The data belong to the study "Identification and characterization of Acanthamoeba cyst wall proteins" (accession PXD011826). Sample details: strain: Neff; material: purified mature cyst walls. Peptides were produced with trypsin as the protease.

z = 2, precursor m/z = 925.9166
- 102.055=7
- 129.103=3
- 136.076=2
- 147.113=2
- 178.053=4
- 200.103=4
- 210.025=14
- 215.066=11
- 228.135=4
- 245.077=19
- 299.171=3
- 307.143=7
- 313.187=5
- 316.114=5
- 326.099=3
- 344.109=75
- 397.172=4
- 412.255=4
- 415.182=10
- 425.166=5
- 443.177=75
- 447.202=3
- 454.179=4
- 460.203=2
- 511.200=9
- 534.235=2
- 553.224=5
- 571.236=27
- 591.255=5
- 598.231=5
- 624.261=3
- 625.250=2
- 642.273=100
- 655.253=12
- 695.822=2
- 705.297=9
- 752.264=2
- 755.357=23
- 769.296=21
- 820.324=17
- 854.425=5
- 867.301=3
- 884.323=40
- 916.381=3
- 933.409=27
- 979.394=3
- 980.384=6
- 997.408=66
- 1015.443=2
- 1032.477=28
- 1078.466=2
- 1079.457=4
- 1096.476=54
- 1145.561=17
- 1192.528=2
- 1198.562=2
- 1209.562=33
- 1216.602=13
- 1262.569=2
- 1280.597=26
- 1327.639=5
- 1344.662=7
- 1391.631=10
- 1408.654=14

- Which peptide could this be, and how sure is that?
  [Acetyl]-GDEVQALVIDNGSGM[Oxidation]C[Carbamidomethyl]K - secure

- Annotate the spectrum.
  immonium E = 102.055 | y1-H2O = 129.103 | y1 = 147.113 | int. QA = 200.103 | b2 = 215.066 | int. VQ = 228.135 | int. DE = 245.077 | int. VQA = 299.171 | y2 = 307.143 | int. QAL = 313.187 | a3 = 316.114 | b3-H2O = 326.099 | b3 = 344.109 | int. VQAL = 412.255 | a4 = 415.182 | b4-H2O = 425.166 | b4 = 443.177 | y4-CH4SO = 447.202 | y3 = 454.179 | y4 = 511.200 | y5-CH4SO = 534.235 | b5-H2O = 553.224 | b5 = 571.236 | y6-CH4SO = 591.255 | y5 = 598.231 | b6-H2O = 624.261 | b6-NH3 = 625.250 | b6 = 642.273 | y6 = 655.253 | y13-H2O²⁺ = 695.822 | y7-CH4SO = 705.297 | y7-NH3 = 752.264 | b7 = 755.357 | y7 = 769.296 | y8-CH4SO = 820.324 | b8 = 854.425 | y8-NH3 = 867.301 | y8 = 884.323 | y9-CH4SO = 933.409 | y9-H2O = 979.394 | y9-NH3 = 980.384 | y9 = 997.408 | y10-CH4SO = 1032.477 | y10-H2O = 1078.466 | y10-NH3 = 1079.457 | y10 = 1096.476 | y11-CH4SO = 1145.561 | y11-NH3 = 1192.528 | y11 = 1209.562 | y12-CH4SO = 1216.602 | y12 = 1280.597 | y13-CH4SO = 1344.662 | y13-NH3 = 1391.631 | y13 = 1408.654

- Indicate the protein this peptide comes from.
  Actin-1, putative (ACA1_219820, L8GT00), residues 2 to 18 (not unique: other genes encoding it, 6).

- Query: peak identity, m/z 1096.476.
  m/z 1096.476: y10, the last 10 residues (VIDNGSGMCK), charge 1+.